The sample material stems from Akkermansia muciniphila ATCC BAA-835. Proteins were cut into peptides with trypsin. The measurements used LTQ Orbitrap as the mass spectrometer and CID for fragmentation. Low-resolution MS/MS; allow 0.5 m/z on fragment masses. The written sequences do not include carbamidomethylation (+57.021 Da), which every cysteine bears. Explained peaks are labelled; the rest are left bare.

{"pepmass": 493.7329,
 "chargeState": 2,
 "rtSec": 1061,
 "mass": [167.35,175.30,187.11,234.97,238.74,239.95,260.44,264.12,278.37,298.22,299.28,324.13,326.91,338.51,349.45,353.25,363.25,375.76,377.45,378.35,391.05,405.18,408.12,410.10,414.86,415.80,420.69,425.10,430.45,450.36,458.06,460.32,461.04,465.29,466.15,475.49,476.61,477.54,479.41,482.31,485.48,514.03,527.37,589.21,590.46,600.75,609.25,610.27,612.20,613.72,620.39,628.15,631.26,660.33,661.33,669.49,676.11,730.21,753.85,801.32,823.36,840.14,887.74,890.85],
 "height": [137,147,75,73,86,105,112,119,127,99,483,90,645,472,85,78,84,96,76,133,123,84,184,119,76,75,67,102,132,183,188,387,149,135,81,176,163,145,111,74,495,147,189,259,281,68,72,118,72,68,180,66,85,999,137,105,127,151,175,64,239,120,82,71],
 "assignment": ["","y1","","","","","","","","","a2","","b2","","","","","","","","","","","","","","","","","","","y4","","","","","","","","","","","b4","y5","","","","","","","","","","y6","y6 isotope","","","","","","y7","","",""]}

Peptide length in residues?
Peptide length = 8 residues.

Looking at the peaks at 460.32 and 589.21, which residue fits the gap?
The peaks are 128.89 apart, matching glutamate (E) with residue mass 129.04.

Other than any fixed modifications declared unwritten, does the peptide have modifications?
Negative.

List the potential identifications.
1. YYAEGLDR (99%)

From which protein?
L-glutamate gamma-semialdehyde dehydrogenase (Amuc_2066, B2UPA5), residues 637 to 644.

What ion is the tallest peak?
The peak at m/z 660.33 belongs to y6, i.e. the last 6 residues (AEGLDR), charge 1+.

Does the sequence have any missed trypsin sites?
The peptide contains none.

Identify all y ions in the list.
y1, y4, y5, y6 and y7.